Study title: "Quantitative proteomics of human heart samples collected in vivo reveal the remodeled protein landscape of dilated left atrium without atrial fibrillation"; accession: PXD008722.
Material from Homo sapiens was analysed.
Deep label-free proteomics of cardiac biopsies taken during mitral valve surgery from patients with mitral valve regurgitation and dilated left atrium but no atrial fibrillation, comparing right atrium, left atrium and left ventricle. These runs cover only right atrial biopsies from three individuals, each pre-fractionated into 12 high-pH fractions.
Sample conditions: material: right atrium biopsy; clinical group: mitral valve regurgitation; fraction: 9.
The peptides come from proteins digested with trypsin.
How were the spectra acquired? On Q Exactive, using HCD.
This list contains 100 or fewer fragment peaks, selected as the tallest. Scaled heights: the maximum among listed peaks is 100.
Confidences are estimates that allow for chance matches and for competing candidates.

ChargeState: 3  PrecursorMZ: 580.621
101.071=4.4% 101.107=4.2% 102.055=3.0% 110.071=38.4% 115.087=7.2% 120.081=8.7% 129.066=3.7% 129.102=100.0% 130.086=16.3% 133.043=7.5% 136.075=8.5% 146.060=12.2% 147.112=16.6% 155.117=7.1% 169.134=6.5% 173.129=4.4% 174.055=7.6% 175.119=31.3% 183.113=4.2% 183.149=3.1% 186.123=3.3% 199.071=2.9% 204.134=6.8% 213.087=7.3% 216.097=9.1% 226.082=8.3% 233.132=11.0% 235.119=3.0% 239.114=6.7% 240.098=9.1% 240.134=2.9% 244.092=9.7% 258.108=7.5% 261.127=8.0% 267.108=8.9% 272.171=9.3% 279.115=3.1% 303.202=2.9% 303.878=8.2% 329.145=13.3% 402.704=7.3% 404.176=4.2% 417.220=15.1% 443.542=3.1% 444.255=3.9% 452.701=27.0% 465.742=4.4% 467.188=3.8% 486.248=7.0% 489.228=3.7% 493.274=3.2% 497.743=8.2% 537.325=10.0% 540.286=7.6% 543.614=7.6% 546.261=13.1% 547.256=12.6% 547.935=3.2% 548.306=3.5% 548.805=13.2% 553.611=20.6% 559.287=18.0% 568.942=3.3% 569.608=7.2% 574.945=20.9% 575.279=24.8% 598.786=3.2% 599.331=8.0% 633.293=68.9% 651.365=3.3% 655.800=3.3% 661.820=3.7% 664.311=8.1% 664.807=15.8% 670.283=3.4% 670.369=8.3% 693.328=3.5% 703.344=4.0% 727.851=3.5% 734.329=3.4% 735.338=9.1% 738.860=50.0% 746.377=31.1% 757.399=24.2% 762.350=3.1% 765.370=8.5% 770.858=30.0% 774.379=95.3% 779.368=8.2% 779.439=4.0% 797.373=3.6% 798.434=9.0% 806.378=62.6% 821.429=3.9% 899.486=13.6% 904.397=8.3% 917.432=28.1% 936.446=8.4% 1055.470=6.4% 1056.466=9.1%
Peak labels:
immonium Q 101.071
a1 101.107
immonium E 102.055
y1 175.119
b2-NH3 183.113
b7^2+ 402.704
y3 417.220
b8-NH3^2+ 489.228
b8^2+ 497.743
y4 546.261
precursor-CH4SO^3+ 559.287
precursor-NH3^3+ 574.945
precursor-NH3^3+ isotope 575.279
y5 633.293
y10^2+ 661.820
b6 703.344
y11^2+ 735.338
y12-CH4SO^2+ 738.860
y6 746.377
y12-NH3^2+ 762.350
y12^2+ 770.858
y13-CH4SO^2+ 774.379
y13-H2O^2+ 797.373
y13^2+ 806.378
y7 936.446
Hits: {"KAAM[Oxidation]RETW[Trp->Kynurenin]LSENQR": 0.90}
Bond coverage: 11 of 13; Observed mass: 1738.841 Da